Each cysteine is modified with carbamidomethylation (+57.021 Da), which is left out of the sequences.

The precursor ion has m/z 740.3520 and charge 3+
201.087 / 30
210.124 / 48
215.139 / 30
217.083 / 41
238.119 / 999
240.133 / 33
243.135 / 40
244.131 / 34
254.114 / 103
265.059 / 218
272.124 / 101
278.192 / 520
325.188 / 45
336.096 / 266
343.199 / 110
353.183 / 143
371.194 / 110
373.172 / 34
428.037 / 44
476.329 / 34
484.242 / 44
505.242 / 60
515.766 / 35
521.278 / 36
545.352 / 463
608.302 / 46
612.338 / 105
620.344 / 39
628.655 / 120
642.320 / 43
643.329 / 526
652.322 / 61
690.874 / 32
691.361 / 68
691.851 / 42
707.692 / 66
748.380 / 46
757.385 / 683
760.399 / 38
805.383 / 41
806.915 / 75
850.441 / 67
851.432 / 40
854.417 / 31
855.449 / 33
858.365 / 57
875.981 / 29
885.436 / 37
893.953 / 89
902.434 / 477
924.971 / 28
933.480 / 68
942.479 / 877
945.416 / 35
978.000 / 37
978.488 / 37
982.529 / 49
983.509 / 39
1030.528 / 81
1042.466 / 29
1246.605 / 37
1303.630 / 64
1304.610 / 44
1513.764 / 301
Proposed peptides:
  S(+79.97)PAPSSVPLGSEKPSNVSQDR (0.99)
Elemental formula: C89H148N27O37P; Calculated mass: 2218.0267 Da; Explained intensity: 67%; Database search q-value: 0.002; Species: Homo sapiens; Peptide ends: one end was not made by the enzyme; Residues whose order the peaks leave open: S1-P2, P8-L9, S11-E12, S15-V17, S18-R21
Interpreted peaks:
217.083: internal-SE
238.119: b_3-H3PO4
254.114: internal-PSS-H2O
265.059: b_2
272.124: internal-PSS
336.096: b_3
353.183: internal-PAPS
371.194: internal-PSSV
484.242: internal-PLGSE
505.242: y_4
515.766: y_9++
608.302: b_7-H3PO4
612.338: internal-PLGSEK
628.655: y_18+++
652.322: y_12++
707.692: precursor-H3PO4+++
748.380: y_14-H2O++
757.385: y_14++
805.383: y_7
806.915: y_15++
850.441: y_16++
885.436: y_17-NH3++
893.953: y_17++
902.434: y_8
933.480: y_18-H2O++
942.479: y_18++
978.000: y_19++
1030.528: y_9
1042.466: b_11-H2O
1246.605: y_11
1303.630: y_12
1513.764: y_14

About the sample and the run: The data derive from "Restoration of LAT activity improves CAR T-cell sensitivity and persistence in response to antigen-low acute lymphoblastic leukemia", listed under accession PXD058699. Derived from Homo sapiens. Sample details: strain: Jurkat (CD22BBz CAR clone) co-incubated with NALM6; material: cells; time: 15 min co-incubation; extract: phosphopeptides (TiO2 and Fe-NTA enrichment); fraction: high pH fraction 6. The enzyme used for digestion was trypsin. Mass spectrometer Q Exactive HF-X, fragmentation HCD.